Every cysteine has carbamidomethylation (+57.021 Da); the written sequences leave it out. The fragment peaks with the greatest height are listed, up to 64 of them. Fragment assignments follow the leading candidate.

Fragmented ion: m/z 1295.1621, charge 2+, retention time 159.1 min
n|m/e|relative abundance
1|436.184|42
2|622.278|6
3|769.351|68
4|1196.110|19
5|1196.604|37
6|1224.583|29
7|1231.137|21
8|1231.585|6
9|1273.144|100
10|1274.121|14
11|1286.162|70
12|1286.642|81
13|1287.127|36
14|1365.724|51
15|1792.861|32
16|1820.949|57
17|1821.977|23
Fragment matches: {"y3": 436.18, "y5": 622.28, "y6": 769.35, "y22++": 1196.11, "y22++ isotope": 1196.60, "y11": 1224.58, "precursor-H2O++": 1286.16, "precursor-NH3++": 1286.64, "b13": 1365.72, "b18": 1820.95}
Interpretation: TPGNIAAIRPMKDGVIADFSVCEK (confidence 0.60)
Precursor neutral mass: 2588.310 Da

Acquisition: Sample species: Pseudomonas putida KT2440. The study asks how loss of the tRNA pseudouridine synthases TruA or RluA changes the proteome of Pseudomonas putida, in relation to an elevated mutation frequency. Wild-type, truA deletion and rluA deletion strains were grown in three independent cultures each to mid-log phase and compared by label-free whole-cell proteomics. Digestion protease: trypsin. MS instrument: LTQ Orbitrap XL.